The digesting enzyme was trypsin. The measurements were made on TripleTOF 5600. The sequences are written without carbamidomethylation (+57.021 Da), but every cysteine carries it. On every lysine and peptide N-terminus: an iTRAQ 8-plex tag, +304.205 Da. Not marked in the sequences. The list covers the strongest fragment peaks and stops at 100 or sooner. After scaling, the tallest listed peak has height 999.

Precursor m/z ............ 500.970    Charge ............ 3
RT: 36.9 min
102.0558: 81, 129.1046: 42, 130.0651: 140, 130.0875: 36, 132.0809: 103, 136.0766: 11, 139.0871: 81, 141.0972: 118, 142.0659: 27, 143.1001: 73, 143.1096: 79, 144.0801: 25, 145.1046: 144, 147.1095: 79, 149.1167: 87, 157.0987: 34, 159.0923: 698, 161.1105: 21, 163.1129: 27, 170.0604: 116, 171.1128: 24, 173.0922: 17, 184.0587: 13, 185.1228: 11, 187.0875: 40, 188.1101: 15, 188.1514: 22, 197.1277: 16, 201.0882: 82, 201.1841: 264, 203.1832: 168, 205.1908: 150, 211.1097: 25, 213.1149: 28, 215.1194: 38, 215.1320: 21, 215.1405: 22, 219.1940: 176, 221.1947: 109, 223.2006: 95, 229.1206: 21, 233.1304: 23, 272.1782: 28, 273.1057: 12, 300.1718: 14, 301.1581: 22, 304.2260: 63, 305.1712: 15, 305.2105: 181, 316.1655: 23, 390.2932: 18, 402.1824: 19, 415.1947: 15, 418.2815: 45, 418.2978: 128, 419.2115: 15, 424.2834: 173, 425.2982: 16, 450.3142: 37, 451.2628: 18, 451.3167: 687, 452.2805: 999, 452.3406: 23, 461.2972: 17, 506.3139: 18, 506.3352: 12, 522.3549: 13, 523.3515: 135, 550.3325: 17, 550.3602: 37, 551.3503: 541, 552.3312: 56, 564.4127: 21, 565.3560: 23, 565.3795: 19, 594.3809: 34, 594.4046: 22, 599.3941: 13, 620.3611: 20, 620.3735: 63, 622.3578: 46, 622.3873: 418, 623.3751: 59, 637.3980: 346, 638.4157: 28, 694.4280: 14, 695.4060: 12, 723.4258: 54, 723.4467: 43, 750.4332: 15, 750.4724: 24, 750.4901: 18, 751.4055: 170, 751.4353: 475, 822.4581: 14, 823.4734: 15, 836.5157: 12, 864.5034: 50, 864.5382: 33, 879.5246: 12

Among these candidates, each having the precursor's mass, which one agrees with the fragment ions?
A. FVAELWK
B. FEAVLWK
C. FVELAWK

The answer is A. Matched ions (b and y): 9 for A, 6 for B and 5 for C.

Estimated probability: 99%
Interpreted peaks: {"102.0558": "immonium E", "159.0923": "immonium W", "171.1128": "int. VA", "173.0922": "int. AE-CO", "201.0882": "int. AE", "272.1782": "int. LW-CO", "300.1718": "int. LW", "305.2105": "whole tag", "424.2834": "a1", "451.3167": "y1", "452.2805": "b1", "523.3515": "a2", "551.3503": "b2", "620.3735": "y2-NH3", "622.3873": "b3", "637.3980": "y2", "750.4901": "y3", "751.4353": "b4", "836.5157": "a5", "864.5034": "b5", "879.5246": "y4"}